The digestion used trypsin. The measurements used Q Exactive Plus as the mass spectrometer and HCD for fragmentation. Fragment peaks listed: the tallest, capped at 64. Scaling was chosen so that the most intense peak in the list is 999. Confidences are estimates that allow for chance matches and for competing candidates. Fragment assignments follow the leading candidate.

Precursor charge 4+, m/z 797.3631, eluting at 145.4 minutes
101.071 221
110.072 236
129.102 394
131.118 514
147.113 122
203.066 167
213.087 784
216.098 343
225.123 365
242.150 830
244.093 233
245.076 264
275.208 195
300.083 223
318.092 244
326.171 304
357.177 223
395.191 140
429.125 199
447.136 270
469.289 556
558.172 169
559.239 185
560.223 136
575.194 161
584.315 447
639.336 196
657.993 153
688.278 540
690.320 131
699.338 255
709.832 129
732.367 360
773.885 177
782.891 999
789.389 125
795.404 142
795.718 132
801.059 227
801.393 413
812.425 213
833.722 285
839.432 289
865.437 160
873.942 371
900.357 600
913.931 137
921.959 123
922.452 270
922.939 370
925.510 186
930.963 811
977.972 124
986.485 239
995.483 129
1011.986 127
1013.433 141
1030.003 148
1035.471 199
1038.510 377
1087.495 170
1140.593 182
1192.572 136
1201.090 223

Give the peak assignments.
{"y1 +K": 147.113, "y2 +K": 275.208, "y4 +GH": 469.289, "y5 +D": 584.315, "y6 +D": 699.338, "y7 +L": 812.425, "y8 +L": 925.510, "y10 +SQ": 1140.593, "y11++ +H": 639.336, "y13++ +GE": 732.367, "y14++ +T": 782.891, "y15++ +I": 839.432, "y16++ +S[Phospho]": 922.939, "y19++ +SQN": 1087.495, "y22+++ +PDL": 833.722, "b2 +IQ": 242.150, "b3 +D": 357.177, "b5 +SD": 559.239, "b6 +E": 688.278, "b8 +PD": 900.357, "b9 +L": 1013.433, "y1-H2O": 129.102, "y7-NH3": 795.404, "y14-H2O++": 773.885, "y16-H3PO4++": 873.942, "y16-H2O++": 913.931, "y17-H3PO4++": 930.963, "y18-NH3++": 1035.471, "y19-H3PO4++": 1038.510, "y22-H3PO4++": 1201.090, "b2-NH3": 225.123, "int. DS": 203.066, "int. PD": 213.087, "int. SQ": 216.098, "int. QD": 244.093, "int. DE": 245.076, "int. DSD-H2O": 300.083, "int. DSD": 318.092, "int. PDL": 326.171, "int. DSDE": 447.136, "immonium Q": 101.071, "immonium H": 110.072}

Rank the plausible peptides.
IQDSDEPDLSQNS[Phospho]ITGEHSQLLDDGHKK
How sure: 0.98

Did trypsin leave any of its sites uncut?
1 missed: after K27.

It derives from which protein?
Isoform 2 of Solute carrier family 12 member 6 (SLC12A6, Q9UHW9-2), residues 33 to 60.

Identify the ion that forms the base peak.
m/z 782.891 = y14++; the last 14 residues (TGEHSQLLDDGHKK), charge 2+.